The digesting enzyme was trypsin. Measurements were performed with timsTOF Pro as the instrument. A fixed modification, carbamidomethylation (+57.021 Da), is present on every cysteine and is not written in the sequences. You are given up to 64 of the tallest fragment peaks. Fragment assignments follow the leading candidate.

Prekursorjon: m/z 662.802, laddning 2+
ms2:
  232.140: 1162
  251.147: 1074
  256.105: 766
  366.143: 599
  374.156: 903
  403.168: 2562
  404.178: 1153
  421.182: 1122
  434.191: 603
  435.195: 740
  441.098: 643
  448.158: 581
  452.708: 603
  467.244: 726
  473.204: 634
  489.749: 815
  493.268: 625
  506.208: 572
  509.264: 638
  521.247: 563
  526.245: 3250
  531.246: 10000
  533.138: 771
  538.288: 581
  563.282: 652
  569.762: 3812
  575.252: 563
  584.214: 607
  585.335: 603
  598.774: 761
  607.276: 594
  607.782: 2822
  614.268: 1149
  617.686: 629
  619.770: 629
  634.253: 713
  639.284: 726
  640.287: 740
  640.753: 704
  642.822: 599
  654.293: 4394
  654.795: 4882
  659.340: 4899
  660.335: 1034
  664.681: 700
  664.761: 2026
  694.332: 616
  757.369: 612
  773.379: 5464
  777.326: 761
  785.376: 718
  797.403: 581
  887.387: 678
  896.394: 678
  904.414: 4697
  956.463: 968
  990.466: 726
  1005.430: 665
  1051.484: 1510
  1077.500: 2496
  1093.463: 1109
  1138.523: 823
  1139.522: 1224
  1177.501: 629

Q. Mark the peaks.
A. 232.140 = y_2 | 256.105 = b_2-H2O | 366.143 = int(SFM) | 403.168 = b_3-H2O | 421.182 = b_3 | 434.191 = y_4 | 452.708 = y_8++ | 521.247 = int(FMNK) | 526.245 = y_9++ | 531.246 = y_5 | 569.762 = y_10++ | 654.293 = prec-NH3++ | 654.795 = prec-NH3++ isotope | 659.340 = y_6 | 773.379 = y_7 | 777.326 = b_6-NH3 | 887.387 = y_8-NH3 | 904.414 = y_8 | 1051.484 = y_9 | 1093.463 = b_9 | 1138.523 = y_10

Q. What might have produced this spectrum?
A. WSFMNKPSDGR - 99%

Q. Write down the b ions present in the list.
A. b3 and b9.

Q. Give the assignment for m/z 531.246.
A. The signal at m/z 531.246 is annotated y_5: the last 5 residues (PSDGR), charge 1+.